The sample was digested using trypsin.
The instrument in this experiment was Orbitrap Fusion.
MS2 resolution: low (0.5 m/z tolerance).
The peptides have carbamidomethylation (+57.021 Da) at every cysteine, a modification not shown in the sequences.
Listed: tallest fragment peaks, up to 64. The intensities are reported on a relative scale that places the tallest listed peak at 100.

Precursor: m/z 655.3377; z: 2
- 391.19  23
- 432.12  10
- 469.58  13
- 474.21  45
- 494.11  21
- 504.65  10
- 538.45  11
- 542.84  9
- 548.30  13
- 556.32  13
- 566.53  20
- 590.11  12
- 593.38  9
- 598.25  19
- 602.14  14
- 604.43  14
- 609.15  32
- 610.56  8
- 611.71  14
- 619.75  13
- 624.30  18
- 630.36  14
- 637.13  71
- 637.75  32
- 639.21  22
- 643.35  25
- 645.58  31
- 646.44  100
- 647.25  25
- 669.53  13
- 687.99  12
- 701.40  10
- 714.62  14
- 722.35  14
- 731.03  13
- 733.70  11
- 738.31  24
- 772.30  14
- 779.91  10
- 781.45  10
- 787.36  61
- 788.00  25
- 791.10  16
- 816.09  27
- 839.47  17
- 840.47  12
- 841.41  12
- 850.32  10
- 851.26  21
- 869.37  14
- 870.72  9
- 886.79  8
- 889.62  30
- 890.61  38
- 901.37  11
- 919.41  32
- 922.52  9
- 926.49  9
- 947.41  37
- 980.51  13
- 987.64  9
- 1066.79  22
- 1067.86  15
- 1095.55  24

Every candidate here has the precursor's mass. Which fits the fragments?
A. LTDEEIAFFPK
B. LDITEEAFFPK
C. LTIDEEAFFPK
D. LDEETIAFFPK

A, i.e. LTDEEIAFFPK.

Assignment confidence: near certain
Annotation: {"y(3)": 391.19, "y(4)": 538.45, "y(9)++": 548.30, "y(5)": 609.15, "precursor-H2O++": 646.44, "b(6)": 701.40, "y(6)": 722.35, "b(7)": 772.30, "y(7)": 851.26, "b(8)-H2O": 901.37, "b(8)": 919.41, "y(8)": 980.51, "y(9)": 1095.55}